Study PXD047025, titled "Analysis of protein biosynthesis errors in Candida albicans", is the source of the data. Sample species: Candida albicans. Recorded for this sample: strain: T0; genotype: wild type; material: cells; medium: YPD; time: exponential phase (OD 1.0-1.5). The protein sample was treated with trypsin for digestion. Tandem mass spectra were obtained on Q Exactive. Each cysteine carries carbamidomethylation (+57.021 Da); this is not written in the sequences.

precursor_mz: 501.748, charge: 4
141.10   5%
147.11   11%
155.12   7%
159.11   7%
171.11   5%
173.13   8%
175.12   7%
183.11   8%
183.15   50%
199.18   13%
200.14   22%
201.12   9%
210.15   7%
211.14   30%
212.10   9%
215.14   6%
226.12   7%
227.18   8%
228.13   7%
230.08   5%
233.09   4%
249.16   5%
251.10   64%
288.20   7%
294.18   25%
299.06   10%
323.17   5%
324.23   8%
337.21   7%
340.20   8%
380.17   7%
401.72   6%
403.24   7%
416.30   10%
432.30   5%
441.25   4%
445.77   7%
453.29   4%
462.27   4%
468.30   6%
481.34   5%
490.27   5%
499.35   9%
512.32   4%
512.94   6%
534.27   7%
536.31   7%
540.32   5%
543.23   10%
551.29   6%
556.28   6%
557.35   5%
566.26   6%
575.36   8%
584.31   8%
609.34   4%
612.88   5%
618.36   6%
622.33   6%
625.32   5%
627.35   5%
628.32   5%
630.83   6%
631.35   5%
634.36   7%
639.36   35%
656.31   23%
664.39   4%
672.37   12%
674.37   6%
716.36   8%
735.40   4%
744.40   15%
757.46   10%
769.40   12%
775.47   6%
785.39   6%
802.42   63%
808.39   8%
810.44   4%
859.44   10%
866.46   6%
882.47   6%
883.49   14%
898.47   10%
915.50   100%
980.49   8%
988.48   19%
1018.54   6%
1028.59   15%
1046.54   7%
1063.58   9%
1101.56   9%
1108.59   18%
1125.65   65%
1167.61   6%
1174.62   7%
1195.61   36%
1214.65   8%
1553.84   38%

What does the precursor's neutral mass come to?
Mass (neutral) 2002.963 Da, computed as (m/z − 1.00728) × 4.

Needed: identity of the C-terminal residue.
Lysine (K).

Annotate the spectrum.
147.11 y1
251.10 a2
294.18 y2
536.31 y4
551.29 y9^2
744.40 y6
859.44 y7
988.48 y8
1101.56 y9
1214.65 y10
1553.84 y13

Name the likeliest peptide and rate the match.
DYGDPNKILEDAHLEFK [confident]
Probable second peptide in the scan: IKFVSISVPILYGNHAIK, charge 4, m/z 500.55; its peaks: y4 468.30, b5 575.36, y6 639.36, b7 775.47, y7 802.42, y8 915.50, y9 1028.59, y10 1125.65